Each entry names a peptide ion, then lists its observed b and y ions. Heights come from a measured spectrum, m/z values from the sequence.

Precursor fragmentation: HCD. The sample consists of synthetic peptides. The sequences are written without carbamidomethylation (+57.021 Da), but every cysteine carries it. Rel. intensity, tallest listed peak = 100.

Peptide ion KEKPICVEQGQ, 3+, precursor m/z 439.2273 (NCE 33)
(147.076;100.0) <y1>
(204.098;37.3) <y2>
(258.145;10.4) <b2>
(298.692;2.5) <b5 2+>
(378.707;16.8) <b6 2+>
(386.240;20.7) <b3>
(428.241;51.8) <b7 2+>
(483.293;2.7) <b4>
(492.763;63.2) <b8 2+>
(556.792;12.5) <b9 2+>
(585.303;20.9) <b10 2+>
(596.377;11.9) <b5>
(756.407;10.2) <b6>
(855.476;12.3) <b7>
(984.518;9.1) <b8>

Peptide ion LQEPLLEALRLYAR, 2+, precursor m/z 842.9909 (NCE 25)
(175.119;25.2) <y1>
(242.150;15.7) <b2>
(371.193;12.4) <b3>
(657.898;100.0) <y11 2+>
(694.413;6.9) <b6>
(722.420;11.3) <y12 2+>
(823.456;10.3) <b7>
(862.526;11.3) <y7>
(991.568;5.2) <y8>
(1163.678;5.7) <b10>
(1439.826;6.1) <b12>
(1510.863;10.1) <b13>

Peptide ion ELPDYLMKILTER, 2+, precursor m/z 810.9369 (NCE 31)
(175.119;3.2) <y1>
(243.134;3.7) <b2>
(304.162;0.7) <y2>
(405.209;3.2) <y3>
(445.760;0.5) <y7 2+>
(455.214;0.7) <b4>
(502.302;0.6) <y8 2+>
(518.293;6.0) <y4>
(583.834;10.3) <y9 2+>
(618.277;1.8) <b5>
(631.377;8.9) <y5>
(641.347;2.3) <y10 2+>
(659.360;0.3) <b11 2+>
(689.874;100.0) <y11 2+>
(731.361;1.9) <b6>
(746.416;5.7) <y12 2+>
(759.472;9.2) <y6>
(890.513;15.4) <y7>
(1003.597;8.3) <y8>
(1103.581;0.9) <b9>
(1166.660;4.4) <y9>
(1216.665;0.5) <b10>
(1281.687;3.7) <y10>
(1378.740;14.7) <y11>
(1446.755;0.3) <b12>

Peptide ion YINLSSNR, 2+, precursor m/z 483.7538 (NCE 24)
(175.119;0.8) <y1>
(277.155;24.2) <b2>
(288.659;0.2) <y5 2+>
(289.162;0.8) <y2>
(345.680;1.8) <y6 2+>
(376.194;5.9) <y3>
(391.198;16.1) <b3>
(402.222;2.5) <y7 2+>
(463.226;29.8) <y4>
(504.282;2.6) <b4>
(576.310;16.4) <y5>
(591.314;1.7) <b5>
(690.353;100.0) <y6>
(803.437;5.4) <y7>

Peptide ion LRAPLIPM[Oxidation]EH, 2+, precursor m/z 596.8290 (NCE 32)
(156.077;71.0) <y1>
(270.192;6.2) <b2>
(285.119;13.7) <y2>
(341.230;4.6) <b3>
(381.255;2.6) <b7 2+>
(426.718;0.9) <y7 2+>
(432.155;3.8) <y3>
(529.208;50.5) <y4>
(540.287;0.9) <y9 2+>
(551.366;17.6) <b5>
(642.292;2.5) <y5>
(664.450;100.0) <b6>
(761.503;2.1) <b7>
(852.428;2.0) <y7>
(908.539;6.6) <b8>
(923.466;2.2) <y8>
(1037.581;13.4) <b9>

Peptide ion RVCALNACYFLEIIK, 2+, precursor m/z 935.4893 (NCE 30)
(147.113;50.3) <y1>
(260.197;63.9) <y2>
(373.281;36.5) <y3>
(393.208;6.2) <b7 2+>
(473.223;8.8) <b8 2+>
(502.324;24.2) <y4>
(554.755;46.4) <b9 2+>
(600.329;16.0) <b5>
(615.408;11.2) <y5>
(628.289;100.0) <b10 2+>
(684.831;52.0) <b11 2+>
(714.372;13.1) <b6>
(749.352;48.1) <b12 2+>
(762.476;7.8) <y6>
(785.409;16.8) <b7>
(805.895;10.4) <b13 2+>
(945.439;36.6) <b8>
(1108.503;73.6) <b9>
(1255.571;55.7) <b10>
(1368.655;23.5) <b11>
(1497.698;75.2) <b12>
(1610.782;29.6) <b13>
(1723.866;12.0) <b14>